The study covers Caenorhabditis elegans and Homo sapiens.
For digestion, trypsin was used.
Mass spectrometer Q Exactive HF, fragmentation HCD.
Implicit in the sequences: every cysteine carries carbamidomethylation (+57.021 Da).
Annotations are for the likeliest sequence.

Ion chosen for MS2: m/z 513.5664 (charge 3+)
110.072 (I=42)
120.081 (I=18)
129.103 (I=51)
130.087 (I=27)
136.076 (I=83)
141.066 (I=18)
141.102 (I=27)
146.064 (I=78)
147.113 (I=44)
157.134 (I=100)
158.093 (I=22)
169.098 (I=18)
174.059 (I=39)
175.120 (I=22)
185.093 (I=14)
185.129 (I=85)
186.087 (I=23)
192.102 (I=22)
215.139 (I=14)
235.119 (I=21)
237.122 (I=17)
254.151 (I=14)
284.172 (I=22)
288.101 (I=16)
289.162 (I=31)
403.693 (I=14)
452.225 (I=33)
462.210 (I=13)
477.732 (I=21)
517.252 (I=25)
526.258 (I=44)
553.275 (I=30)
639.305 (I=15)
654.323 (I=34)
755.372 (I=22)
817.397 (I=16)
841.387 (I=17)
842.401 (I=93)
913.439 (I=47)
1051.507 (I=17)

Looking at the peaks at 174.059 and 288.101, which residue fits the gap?
The gap equals 114.042 and corresponds to asparagine (N), which has a residue mass of 114.043.

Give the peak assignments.
  147.11 y1 +K
  284.17 y2 +H
  817.40 y6
  477.73 y7++ +H
  1051.51 y8 +P
  526.26 y8++
  174.06 b1 +[Acetyl]-M
  288.10 b2 +N
  129.10 y1-H2O
  130.09 y1-NH3
  517.25 y8-H2O++
  146.06 a1
  110.07 Imm-H
  120.08 Imm-F

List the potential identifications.
[Acetyl]-MNAEPHDFRDHK, confident

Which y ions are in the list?
y1, y2, y6, y7 and y8.

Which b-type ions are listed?
b1 and b2.

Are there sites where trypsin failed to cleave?
Missed cleavage count: 1; located after R9.

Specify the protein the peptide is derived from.
HIG1 domain-containing protein (CELE_T20D3.6, O01257, Caenorhabditis elegans), residues 1 to 12.